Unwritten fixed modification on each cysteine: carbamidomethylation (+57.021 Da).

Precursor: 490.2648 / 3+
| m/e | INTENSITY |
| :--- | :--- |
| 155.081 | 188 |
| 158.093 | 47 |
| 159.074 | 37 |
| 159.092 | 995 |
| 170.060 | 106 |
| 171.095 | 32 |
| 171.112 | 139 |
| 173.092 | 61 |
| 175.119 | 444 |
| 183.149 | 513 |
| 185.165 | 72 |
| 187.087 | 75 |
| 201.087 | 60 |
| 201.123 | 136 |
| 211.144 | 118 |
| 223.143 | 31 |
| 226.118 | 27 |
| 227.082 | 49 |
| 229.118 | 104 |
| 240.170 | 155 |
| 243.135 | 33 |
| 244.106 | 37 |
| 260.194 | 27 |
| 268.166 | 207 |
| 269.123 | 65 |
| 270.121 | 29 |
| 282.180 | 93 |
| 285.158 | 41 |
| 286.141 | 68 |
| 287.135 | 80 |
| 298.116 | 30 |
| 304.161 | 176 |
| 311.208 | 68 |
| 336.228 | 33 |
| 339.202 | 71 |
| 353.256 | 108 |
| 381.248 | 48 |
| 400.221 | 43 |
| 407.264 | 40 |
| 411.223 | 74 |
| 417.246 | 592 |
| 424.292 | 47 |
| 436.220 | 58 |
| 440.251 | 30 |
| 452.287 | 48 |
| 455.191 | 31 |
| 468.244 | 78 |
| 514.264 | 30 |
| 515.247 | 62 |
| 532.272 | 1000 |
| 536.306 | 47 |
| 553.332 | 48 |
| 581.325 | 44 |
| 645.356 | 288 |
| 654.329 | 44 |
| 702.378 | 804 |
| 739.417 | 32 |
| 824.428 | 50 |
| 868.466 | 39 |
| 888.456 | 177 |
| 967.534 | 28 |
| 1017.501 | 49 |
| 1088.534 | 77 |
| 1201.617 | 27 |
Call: LGPIAEWGLDLER (99%)
PTMs: none | Elemental formula: C67H105N17O20 | Error: +0.3 ppm | Bond coverage: 11 of 12 | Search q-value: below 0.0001 | Protein: Ferredoxin--NADP reductase 2 (Rmet_2452, Q1LKJ7) | Order not fixed by the main ion series: L1-G2
Peak labels: y1 175.119; y2 304.161; y3 417.246; y4 532.272; y5 645.356; y6 702.378; y7 888.456; y8 1017.501; y9 1088.534; y10 1201.617; b2 171.112; b3 268.166; b4 381.248; b5 452.287; b6 581.325; b8 824.428; y1-NH3 158.093; y2-NH3 287.135; y3-NH3 400.221; y4-H2O 514.264; y4-NH3 515.247; y7-NH3^2+ 436.220; a3 240.170; a4 353.256; a5 424.292; a6 553.332; internal GP 155.081; internal AE-CO 173.092; internal PI-CO 183.149; internal AE 201.087; internal LD-CO 201.123; internal PI 211.144; internal LD 229.118; internal LE 243.135; internal WG 244.106; internal PIA 282.180; internal GLD 286.141; internal GPIA 339.202; internal PIAE 411.223; W immonium 159.092

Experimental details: The sample analysed here came from Cupriavidus metallidurans CH34. The peptides result from digestion with trypsin. MS instrument: Orbitrap Exploris 480 | fragmentation: HCD.